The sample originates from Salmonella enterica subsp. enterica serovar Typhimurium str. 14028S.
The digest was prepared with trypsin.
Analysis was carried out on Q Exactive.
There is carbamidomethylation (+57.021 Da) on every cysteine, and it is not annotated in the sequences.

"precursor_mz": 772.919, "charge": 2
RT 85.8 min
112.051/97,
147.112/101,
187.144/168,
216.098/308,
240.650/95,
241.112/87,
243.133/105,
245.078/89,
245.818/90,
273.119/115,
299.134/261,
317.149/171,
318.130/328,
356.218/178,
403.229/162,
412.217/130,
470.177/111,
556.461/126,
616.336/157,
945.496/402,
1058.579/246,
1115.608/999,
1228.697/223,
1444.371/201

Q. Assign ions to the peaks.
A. 147.112 is y(1) +K, 403.229 is y(3) +QQ, 616.336 is y(5) +NV, 945.496 is y(8) +DTL, 1058.579 is y(9) +L, 1115.608 is y(10) +G, 1228.697 is y(11) +L, 216.098 is b(2) +SQ, 317.149 is b(3) +T, 299.134 is b(3)-H2O, 412.217 is b(4)-H2O

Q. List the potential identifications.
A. SQTLGLDTLNVQQK, probability 0.99